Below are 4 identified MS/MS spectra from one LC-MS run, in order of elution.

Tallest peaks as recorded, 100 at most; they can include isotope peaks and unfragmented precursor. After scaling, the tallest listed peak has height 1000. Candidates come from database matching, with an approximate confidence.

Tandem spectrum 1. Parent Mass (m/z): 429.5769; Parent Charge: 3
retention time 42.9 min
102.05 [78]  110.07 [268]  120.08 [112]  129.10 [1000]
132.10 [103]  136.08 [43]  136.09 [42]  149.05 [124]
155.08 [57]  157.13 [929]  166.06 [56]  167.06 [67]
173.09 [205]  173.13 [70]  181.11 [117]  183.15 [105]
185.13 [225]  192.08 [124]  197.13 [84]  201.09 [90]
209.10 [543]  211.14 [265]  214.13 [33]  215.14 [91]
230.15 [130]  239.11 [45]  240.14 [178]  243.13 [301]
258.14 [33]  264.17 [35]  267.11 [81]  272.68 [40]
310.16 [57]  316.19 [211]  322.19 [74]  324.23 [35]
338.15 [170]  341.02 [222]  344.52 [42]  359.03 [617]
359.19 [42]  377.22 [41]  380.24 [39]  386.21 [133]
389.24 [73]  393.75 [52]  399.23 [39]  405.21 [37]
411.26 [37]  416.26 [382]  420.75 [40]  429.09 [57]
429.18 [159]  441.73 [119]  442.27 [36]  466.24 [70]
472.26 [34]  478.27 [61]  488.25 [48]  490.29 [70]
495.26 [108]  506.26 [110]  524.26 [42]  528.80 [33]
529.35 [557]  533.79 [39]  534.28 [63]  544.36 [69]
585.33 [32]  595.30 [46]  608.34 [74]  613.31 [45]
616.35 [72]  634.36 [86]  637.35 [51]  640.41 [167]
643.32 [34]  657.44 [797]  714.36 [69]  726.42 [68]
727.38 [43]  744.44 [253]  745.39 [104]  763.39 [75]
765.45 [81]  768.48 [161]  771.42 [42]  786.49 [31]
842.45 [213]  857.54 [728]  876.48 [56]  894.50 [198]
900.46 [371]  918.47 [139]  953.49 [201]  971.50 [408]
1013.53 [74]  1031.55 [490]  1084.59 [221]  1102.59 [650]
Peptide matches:
1. ALAHEKFTKEL | 99%
Peak identities: {"102.05": "imm(E)", "110.07": "imm(H)", "120.08": "imm(F)", "132.10": "y1", "157.13": "a2", "185.13": "b2", "243.13": "y2-H2O", "322.19": "int. LAH", "338.15": "int. AHE", "344.52": "y8 3+", "359.19": "int. TKE", "377.22": "int. KFT", "389.24": "y3", "405.21": "int. EKF", "466.24": "int. AHEK", "490.29": "y4", "506.26": "int. EKFT", "608.34": "y10 2+", "637.35": "y5", "765.45": "y6", "876.48": "y7-H2O", "894.50": "y7", "1031.55": "y8", "1084.59": "y9-H2O", "1102.59": "y9"}

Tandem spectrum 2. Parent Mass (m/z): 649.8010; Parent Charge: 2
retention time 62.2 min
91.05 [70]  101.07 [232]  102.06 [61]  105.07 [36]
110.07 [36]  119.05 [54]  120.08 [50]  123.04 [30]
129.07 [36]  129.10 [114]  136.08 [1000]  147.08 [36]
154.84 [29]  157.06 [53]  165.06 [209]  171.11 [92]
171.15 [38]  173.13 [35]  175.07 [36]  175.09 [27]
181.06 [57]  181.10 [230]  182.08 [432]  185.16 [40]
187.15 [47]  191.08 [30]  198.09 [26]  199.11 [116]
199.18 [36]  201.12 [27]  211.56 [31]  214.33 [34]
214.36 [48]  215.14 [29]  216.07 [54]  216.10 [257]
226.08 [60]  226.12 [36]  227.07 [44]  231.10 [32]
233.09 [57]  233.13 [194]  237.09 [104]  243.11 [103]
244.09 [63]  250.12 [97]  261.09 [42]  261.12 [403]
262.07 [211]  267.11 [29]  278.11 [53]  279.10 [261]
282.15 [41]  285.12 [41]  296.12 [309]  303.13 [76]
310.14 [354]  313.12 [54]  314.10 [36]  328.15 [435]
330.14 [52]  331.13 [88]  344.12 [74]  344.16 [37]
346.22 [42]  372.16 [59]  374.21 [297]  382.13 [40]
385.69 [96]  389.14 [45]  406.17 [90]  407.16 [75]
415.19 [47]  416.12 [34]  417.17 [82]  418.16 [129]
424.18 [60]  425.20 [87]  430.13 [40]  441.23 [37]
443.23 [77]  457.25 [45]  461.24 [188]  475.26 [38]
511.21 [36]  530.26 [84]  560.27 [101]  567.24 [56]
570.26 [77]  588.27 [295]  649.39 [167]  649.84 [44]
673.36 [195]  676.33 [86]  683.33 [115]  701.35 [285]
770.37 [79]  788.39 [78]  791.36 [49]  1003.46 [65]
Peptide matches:
1. PTEPYLSSQNY | 99%
Peak identities: {"101.07": "imm(Q)", "102.06": "imm(E)", "136.08": "imm(Y)", "147.08": "int. SS-CO", "157.06": "int. SS-H2O", "171.11": "a2", "173.13": "int. LS-CO", "175.07": "int. SS", "181.10": "b2-H2O", "182.08": "y1", "198.09": "int. SQ-H2O", "199.11": "b2", "201.12": "int. LS", "216.10": "int. SQ", "231.10": "int. TE", "233.13": "int. PY-CO", "243.11": "int. QN", "261.12": "int. PY", "278.11": "y2-H2O", "279.10": "y2-NH3", "285.12": "int. SSQ-H2O", "296.12": "y2", "303.13": "int. SSQ", "310.14": "b3-H2O", "328.15": "b3", "330.14": "int. SQN", "374.21": "int. PYL", "406.17": "y3-H2O", "407.16": "y3-NH3", "417.17": "int. SSQN", "424.18": "y3", "425.20": "b4", "461.24": "int. PYLS", "511.21": "y4", "560.27": "a5", "570.26": "b5-H2O", "588.27": "b5", "673.36": "a6", "676.33": "int. PYLSSQ", "683.33": "b6-H2O", "701.35": "b6", "770.37": "b7-H2O", "788.39": "b7", "1003.46": "b9"}

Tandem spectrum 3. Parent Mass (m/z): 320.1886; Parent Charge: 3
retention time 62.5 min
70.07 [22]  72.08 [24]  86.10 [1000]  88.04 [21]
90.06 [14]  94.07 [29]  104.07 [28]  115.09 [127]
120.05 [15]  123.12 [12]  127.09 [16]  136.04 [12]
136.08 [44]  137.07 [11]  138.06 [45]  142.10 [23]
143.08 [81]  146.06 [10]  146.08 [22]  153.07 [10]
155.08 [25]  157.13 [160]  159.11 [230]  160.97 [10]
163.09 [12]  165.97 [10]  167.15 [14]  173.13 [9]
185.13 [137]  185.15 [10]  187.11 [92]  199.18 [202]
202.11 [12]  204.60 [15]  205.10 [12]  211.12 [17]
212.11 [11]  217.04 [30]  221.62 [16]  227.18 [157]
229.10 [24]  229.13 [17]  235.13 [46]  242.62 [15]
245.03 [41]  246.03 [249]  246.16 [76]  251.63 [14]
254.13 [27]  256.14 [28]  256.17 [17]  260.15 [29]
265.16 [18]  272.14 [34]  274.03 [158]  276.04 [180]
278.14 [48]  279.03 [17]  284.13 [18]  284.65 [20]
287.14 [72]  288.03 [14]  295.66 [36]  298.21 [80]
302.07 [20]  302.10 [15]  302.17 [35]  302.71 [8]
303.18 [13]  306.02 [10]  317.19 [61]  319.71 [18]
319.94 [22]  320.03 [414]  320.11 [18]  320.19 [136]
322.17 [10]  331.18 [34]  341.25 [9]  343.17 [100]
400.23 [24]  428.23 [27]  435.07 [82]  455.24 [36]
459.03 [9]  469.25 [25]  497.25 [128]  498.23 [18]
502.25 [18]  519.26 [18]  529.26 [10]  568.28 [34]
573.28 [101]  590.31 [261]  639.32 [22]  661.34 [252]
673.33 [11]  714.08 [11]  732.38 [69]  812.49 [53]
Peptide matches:
1. LLAAAMAAAR | 98%
Peak identities: {"86.10": "imm(L/I)", "115.09": "int. AA-CO", "143.08": "int. AA", "157.13": "int. LA-CO", "185.13": "int. LA", "199.18": "a2", "227.18": "b2", "229.13": "y2-NH3", "246.16": "y2", "251.63": "y5-NH3 2+", "256.17": "int. LAA", "287.14": "y6-NH3 2+", "295.66": "y6 2+", "298.21": "b3", "317.19": "y3", "320.19": "parent 3+", "331.18": "y7 2+", "502.25": "y5-NH3", "519.26": "y5", "573.28": "y6-NH3", "590.31": "y6", "661.34": "y7", "732.38": "y8"}

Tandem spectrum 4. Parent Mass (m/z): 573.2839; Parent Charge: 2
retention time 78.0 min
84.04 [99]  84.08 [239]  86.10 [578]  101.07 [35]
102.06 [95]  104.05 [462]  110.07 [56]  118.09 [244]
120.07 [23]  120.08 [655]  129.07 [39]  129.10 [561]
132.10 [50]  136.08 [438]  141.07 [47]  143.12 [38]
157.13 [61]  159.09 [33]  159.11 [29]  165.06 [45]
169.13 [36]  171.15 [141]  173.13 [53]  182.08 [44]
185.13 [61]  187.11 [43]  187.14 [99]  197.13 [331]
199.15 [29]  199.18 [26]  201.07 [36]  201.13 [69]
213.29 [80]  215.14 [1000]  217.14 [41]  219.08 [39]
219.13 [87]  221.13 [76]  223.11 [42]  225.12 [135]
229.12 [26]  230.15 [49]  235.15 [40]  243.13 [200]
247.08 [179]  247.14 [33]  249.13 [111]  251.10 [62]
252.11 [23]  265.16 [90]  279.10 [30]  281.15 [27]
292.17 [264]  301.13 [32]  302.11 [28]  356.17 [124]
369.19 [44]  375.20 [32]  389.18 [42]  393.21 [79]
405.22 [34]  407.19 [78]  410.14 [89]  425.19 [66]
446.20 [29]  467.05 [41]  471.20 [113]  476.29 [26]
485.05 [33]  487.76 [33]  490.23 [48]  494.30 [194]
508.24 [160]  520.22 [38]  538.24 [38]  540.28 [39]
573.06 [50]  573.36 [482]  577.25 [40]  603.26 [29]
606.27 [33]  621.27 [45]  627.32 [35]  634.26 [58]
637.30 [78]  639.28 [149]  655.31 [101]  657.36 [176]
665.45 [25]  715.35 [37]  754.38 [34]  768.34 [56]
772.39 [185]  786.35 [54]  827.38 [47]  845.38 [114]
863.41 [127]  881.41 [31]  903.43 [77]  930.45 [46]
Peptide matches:
1. ELMDYKTFV | 99%
Peak identities: {"84.04": "imm(E-H2O)", "84.08": "imm(K-NH3)", "86.10": "imm(L/I)", "102.06": "a1", "104.05": "imm(M)", "118.09": "y1", "120.08": "imm(F)", "136.08": "imm(Y)", "215.14": "a2", "219.08": "int. MD-CO", "221.13": "int. TF-CO", "225.12": "b2-H2O", "230.15": "int. KT", "243.13": "b2", "247.08": "int. MD", "247.14": "y2-H2O", "249.13": "int. TF", "251.10": "int. DY-CO", "252.11": "int. DY-CO isotope", "265.16": "y2", "279.10": "int. DY", "292.17": "int. YK", "356.17": "b3-H2O", "375.20": "int. YKT-H2O", "393.21": "int. YKT", "407.19": "int. DYK", "410.14": "int. MDY", "471.20": "b4-H2O", "476.29": "y4-H2O", "494.30": "y4", "508.24": "int. DYKT", "538.24": "int. MDYK", "540.28": "int. YKTF", "634.26": "b5-H2O", "657.36": "y5", "754.38": "y6-H2O", "772.39": "y6", "881.41": "b7", "903.43": "y7"}

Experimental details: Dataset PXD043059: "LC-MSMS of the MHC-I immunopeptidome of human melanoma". The sample was prepared from Homo sapiens. Was there a digestion step? No, the peptides were measured without protease treatment. The instrument in this experiment was orbitrap.